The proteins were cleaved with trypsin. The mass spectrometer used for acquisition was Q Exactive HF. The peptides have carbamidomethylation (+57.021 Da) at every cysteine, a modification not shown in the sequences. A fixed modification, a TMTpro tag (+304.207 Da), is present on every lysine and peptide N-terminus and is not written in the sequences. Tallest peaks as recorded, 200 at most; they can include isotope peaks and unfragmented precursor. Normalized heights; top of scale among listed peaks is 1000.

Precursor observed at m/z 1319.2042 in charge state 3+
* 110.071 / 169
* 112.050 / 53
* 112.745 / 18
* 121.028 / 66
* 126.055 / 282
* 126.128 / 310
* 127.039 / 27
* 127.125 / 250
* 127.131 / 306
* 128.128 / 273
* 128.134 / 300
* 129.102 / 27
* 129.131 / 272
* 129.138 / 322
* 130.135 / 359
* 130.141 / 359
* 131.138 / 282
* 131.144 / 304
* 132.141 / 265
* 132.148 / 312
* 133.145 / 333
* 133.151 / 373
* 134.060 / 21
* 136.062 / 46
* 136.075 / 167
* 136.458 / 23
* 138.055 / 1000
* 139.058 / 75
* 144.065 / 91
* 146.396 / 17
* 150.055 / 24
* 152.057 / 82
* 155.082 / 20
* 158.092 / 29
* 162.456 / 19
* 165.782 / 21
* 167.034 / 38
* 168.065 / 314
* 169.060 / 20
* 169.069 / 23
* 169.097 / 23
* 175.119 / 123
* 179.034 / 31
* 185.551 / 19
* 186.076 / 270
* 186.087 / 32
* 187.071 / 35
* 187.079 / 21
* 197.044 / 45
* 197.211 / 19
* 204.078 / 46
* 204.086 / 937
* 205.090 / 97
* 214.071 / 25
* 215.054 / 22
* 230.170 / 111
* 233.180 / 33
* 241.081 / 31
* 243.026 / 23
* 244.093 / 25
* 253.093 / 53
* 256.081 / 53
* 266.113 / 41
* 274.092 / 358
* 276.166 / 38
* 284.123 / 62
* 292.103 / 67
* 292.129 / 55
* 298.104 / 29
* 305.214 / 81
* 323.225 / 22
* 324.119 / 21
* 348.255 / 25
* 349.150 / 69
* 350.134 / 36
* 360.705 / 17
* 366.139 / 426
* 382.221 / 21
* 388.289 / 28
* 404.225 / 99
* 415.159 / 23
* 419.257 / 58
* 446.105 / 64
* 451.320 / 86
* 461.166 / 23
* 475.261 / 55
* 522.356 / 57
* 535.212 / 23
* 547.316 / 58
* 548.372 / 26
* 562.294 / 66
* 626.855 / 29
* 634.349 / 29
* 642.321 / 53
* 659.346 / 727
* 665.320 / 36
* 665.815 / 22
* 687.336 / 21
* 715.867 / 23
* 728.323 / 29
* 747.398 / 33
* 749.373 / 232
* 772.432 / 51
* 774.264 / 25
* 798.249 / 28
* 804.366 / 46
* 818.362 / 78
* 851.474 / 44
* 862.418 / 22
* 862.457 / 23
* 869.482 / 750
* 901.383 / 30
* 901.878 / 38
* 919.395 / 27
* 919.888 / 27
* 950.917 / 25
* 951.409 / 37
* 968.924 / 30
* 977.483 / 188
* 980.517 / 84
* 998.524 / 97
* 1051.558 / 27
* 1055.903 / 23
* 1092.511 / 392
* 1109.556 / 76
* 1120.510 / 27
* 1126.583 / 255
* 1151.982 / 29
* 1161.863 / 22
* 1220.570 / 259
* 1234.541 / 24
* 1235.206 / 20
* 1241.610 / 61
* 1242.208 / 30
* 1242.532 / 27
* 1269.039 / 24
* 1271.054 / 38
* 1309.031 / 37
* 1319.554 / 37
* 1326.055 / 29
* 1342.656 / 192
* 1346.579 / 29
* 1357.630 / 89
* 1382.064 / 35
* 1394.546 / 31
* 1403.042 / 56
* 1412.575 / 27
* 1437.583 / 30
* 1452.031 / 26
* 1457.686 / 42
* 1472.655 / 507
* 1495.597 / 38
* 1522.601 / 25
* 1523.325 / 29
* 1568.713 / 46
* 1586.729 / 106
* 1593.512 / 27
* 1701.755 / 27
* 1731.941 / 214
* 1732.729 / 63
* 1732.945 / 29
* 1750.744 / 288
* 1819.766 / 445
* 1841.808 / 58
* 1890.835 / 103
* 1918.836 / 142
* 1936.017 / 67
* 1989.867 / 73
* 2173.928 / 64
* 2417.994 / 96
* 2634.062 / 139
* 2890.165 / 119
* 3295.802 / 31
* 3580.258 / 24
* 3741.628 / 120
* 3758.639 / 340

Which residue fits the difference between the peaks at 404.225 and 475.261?
Gap: 71.036 | Match: alanine (A) | Residue mass: 71.037

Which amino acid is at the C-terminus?
Arginine, written R.

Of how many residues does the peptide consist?
32 residues in total.

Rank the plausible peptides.
NQSDLDDQHDYDS[Phospho]VAS[Phospho]DEDTDQEPLPSAGATR
Reliability: high

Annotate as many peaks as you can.
immonium H (110.071) | reporter (126.128) | reporter (127.125) | reporter (127.131) | reporter (128.128) | reporter (128.134) | reporter (129.131) | reporter (129.138) | reporter (130.135) | reporter (130.141) | reporter (131.138) | reporter (131.144) | reporter (132.141) | reporter (132.148) | reporter (133.145) | reporter (133.151) | immonium Y (136.075) | y1-NH3 (158.092) | y1 (175.119) | int(DQ) (244.093) | int(HD) (253.093) | y2 (276.166) | cleaved tag (305.214) | y4 (404.225) | b1 (419.257) | y5 (475.261) | b2 (547.316) | y6 (562.294) | b3 (634.349) | y7-NH3 (642.321) | y7 (659.346) | b10-NH3++ (728.323) | b4 (749.373) | y8 (772.432) | b11++ (818.362) | y9-H2O (851.474) | b5 (862.457) | y9 (869.482) | b6 (977.483) | y10-H2O (980.517) | y10 (998.524) | b7 (1092.511) | y11-NH3 (1109.556) | y11 (1126.583) | b8 (1220.570) | y12 (1241.610) | y13 (1342.656) | b9 (1357.630) | y14 (1457.686) | b10 (1472.655) | y15-H2O (1568.713) | y15 (1586.729) | y16 (1701.755) | b12-H2O (1732.729) | b12 (1750.744) | b13-H3PO4 (1819.766) | y18-H3PO4 (1841.808) | b14-H3PO4 (1918.836) | b15-H3PO4 (1989.867)

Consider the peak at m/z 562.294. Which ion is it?
It is y6 at m/z 562.294: the last 6 residues (SAGATR), charge 1+.

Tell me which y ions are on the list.
y1, y2, y4, y5, y6, y7, y8, y9, y10, y11, y12, y13, y14, y15 and y16.

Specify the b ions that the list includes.
b1, b2, b3, b4, b5, b6, b7, b8, b9, b10, b11 and b12.

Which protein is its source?
ARF GTPase-activating protein GIT1 (Git1, Q9Z272), residues 382 to 413.